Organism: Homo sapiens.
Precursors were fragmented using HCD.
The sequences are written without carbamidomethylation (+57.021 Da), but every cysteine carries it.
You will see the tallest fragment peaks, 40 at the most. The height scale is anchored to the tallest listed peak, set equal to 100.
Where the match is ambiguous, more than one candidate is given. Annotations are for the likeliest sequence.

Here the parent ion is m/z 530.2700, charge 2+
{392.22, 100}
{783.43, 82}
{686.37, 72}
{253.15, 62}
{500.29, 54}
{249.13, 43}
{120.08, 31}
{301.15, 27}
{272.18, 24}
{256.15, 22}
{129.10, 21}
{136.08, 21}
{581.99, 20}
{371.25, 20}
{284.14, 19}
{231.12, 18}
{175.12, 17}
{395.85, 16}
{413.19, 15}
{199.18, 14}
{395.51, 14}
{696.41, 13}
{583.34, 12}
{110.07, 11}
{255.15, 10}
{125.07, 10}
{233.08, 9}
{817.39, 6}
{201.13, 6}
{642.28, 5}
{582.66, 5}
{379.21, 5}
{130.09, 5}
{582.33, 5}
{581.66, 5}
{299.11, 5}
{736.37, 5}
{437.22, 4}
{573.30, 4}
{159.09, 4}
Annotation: 120.08 immonium F, 159.09 immonium W, 175.12 y1, 249.13 a2, 255.15 y2-NH3, 256.15 int PW-CO, 272.18 y2, 284.14 int PW, 371.25 y3, 392.22 y6++, 413.19 int PWE, 500.29 y4, 686.37 y5, 783.43 y6
Possible sequences:
1) EFPWEVPR	high, 99%
Modified residues: none; Precursor mass error: +6.5 ppm; Share of listed intensity explained: 61%; Protein's organism: Homo sapiens; Observed mass: 1058.525 Da; Stretches of unproven order: E1-F2